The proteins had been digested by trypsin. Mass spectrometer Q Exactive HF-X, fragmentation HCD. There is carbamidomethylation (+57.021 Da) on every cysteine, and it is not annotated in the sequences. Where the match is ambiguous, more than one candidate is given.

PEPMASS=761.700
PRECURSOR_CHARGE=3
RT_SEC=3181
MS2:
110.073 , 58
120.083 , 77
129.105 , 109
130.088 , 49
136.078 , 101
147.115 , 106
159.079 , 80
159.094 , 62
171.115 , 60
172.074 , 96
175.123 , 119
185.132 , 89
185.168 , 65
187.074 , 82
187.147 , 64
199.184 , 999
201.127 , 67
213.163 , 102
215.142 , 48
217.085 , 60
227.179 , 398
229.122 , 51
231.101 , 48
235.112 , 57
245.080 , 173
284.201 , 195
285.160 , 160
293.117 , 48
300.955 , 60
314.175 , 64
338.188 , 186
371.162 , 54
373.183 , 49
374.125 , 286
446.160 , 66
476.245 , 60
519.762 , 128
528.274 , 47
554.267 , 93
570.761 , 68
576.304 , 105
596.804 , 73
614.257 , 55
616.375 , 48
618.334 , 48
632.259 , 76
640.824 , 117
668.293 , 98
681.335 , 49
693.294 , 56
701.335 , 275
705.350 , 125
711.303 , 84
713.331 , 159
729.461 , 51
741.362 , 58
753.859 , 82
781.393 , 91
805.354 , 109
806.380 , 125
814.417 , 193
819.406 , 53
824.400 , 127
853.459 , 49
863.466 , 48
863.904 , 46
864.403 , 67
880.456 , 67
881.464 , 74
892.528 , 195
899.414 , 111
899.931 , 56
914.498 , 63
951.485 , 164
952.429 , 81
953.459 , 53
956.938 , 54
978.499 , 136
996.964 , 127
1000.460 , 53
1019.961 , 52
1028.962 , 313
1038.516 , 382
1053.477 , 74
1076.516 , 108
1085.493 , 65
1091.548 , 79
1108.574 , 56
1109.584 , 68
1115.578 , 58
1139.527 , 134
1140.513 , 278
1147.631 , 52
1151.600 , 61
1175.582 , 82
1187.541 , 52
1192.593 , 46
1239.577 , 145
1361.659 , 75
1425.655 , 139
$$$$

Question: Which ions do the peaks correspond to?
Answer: 175.123 [y1], 668.293 [y5], 805.354 [y6], 952.429 [y7], 1053.477 [y8], 1140.513 [y9], 570.761 [y9^2+], 1239.577 [y10], 1425.655 [y11], 713.331 [y11^2+], 806.380 [y13^2+], 863.904 [y14^2+], 899.414 [y15^2+], 956.938 [y16^2+], 1000.460 [y17^2+], 1028.962 [y18^2+], 1085.493 [y19^2+], 227.179 [b2], 284.201 [b3], 1175.582 [y10-CH4SO], 1361.659 [y11-CH4SO], 681.335 [y11-CH4SO^2+], 753.859 [y12-H2O^2+], 996.964 [y18-CH4SO^2+], 1019.961 [y18-H2O^2+], 1076.516 [y19-H2O^2+], 741.362 [b8-H2O], 199.184 [a2], 110.073 [imm H], 120.083 [imm F], 159.094 [imm W], 864.403 [y14^2+ iso1]

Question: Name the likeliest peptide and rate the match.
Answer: {"ILGSDADSVWVSTFHSM[+15.9949]CVR": 0.99}

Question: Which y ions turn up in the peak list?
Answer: y1, y5, y6, y7, y8, y9, y10, y11, y13, y14, y15, y16, y17, y18 and y19.

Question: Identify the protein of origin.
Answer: ATP-dependent DNA helicase (pcrA, A0A2X0S2N2, Brochothrix thermosphacta), residues 79 to 98.

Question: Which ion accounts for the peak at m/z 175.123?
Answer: m/z 175.123 is labelled y1, which refers to the last residue (R), charge 1+.